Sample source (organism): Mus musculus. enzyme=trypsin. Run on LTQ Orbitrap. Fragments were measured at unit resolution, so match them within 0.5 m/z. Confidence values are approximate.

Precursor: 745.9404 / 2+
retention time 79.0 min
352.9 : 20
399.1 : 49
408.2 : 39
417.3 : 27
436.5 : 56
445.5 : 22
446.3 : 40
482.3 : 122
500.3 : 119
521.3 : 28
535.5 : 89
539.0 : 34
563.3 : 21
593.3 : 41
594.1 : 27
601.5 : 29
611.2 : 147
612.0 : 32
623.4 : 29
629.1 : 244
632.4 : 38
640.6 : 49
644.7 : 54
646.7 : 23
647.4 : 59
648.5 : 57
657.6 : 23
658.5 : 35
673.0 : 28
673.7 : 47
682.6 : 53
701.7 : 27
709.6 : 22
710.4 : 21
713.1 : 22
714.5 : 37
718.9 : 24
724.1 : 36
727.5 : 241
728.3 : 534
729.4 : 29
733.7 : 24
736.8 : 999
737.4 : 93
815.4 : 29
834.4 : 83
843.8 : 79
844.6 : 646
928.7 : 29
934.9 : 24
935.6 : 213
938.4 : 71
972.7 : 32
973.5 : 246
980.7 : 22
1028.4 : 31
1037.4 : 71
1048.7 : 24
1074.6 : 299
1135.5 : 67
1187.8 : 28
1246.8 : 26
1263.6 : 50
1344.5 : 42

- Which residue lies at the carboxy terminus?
  That is lysine (K).

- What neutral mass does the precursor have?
  It is 1489.866 Da, since (m/z − 1.00728) × 2 gives that value.

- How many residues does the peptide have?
  The peptide has 14 residues.

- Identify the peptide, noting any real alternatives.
  ESSLTEPVIVGLLK(+6.02) - 99%

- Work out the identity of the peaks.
  b4-H2O = 399.1 | b4 = 417.3 | y4 = 436.5 | b5-H2O = 500.3 | y5 = 535.5 | y12-H2O(2+) or b6-H2O = 629.1 | b6 = 647.4 | precursor-H2O(2+) = 736.8 | y8 = 844.6 | b9-H2O = 938.4 | y9 = 973.5 | y10 = 1074.6 | y11 = 1187.8

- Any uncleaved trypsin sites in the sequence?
  There are none.

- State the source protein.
  Serine/threonine-protein phosphatase 2A 56 kDa regulatory subunit (Ppp2r5d, Q7TNL5), residues 347 to 360.

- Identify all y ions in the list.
  y4, y5, y8, y9, y10 and y11.